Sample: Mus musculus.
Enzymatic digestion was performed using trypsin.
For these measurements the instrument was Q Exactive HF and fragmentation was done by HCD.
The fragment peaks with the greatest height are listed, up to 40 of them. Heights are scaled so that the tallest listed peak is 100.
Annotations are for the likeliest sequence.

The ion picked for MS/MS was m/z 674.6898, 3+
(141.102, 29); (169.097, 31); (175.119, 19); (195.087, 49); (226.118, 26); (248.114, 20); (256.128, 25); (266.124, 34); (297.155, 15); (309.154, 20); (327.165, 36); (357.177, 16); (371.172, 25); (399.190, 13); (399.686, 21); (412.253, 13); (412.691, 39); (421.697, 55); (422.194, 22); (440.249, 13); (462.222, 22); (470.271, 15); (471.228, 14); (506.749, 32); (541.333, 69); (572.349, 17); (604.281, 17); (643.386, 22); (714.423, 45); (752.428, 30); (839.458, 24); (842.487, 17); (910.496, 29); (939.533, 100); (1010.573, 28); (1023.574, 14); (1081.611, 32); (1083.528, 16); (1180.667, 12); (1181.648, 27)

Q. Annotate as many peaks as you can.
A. 175.119 = y1 +R, 572.349 = y6, 643.386 = y7 +A, 714.423 = y8 +A, 842.487 = y9 +Q, 939.533 = y10 +P, 470.271 = y10^2+, 1010.573 = y11 +A, 1081.611 = y12 +A, 1180.667 = y13 +V, 195.087 = b2 +HG, 266.124 = b3 +A, 604.281 = b7, 371.172 = b8^2+ +H, 421.697 = b9^2+ +T, 471.228 = b10^2+ +V, 506.749 = b11^2+ +A, 1083.528 = b12 +A, 248.114 = b3-H2O, 412.691 = b9-H2O^2+, 462.222 = b10-H2O^2+, 141.102 = internal AP-CO, 169.097 = internal AP, 226.118 = internal PQ, 297.155 = internal APQ

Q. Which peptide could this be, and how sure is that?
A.
1) HGAPGPSHTVAAPQAAAAAALR	almost certain

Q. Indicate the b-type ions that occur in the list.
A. b2, b3, b7, b8, b9, b10, b11 and b12.

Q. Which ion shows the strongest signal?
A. m/z 939.533 is identified as y10, representing the last 10 residues (PQAAAAAALR), charge 1+.

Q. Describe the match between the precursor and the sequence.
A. The calculated value is m/z 674.6924, and the resulting error is -3.9 ppm.

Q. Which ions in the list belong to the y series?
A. y1, y6, y7, y8, y9, y10, y11, y12 and y13.